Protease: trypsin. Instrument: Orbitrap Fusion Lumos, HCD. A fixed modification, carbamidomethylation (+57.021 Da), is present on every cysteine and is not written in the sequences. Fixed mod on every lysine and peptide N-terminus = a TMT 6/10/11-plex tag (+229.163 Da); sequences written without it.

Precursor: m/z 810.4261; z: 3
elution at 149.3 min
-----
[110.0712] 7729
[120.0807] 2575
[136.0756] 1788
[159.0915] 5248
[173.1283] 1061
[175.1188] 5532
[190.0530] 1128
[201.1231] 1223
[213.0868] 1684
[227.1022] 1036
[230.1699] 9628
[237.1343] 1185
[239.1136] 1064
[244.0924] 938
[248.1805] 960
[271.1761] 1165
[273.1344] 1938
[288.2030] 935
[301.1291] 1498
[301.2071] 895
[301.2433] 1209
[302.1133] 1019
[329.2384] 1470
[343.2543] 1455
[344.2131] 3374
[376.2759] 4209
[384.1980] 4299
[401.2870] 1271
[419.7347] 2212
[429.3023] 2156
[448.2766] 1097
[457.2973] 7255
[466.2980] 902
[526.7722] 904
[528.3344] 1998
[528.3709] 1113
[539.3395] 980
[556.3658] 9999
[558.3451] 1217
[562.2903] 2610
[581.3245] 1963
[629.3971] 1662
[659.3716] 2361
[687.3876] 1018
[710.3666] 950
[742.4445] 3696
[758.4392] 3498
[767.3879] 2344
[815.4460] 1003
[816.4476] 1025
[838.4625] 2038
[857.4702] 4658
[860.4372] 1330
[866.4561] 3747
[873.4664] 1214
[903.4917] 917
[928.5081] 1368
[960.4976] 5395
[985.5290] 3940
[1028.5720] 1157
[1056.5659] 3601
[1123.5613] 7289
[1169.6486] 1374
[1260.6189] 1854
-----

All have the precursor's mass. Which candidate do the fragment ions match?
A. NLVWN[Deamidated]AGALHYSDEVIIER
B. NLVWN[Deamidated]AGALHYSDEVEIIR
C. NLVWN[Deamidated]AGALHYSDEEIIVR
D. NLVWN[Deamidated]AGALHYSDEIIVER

B

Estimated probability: 0.99
Assignments: 110.0712 immonium H, 136.0756 immonium Y, 159.0915 immonium W, 175.1188 y1, 230.1699 cleaved tag, 244.0924 int. N[Deamidated]AG, 271.1761 y2-NH3, 273.1344 int. HY-CO, 288.2030 y2, 301.1291 int. HY, 302.1133 int. WN[Deamidated], 344.2131 b1, 401.2870 y3, 429.3023 a2, 457.2973 b2, 528.3709 a3, 539.3395 b3-NH3, 556.3658 b3, 562.2903 y9^2+, 629.3971 y5, 742.4445 b4, 758.4392 y6, 857.4702 b5, 873.4664 y7, 928.5081 b6, 960.4976 y8, 985.5290 b7, 1028.5720 a8, 1056.5659 b8, 1123.5613 y9, 1169.6486 b9, 1260.6189 y10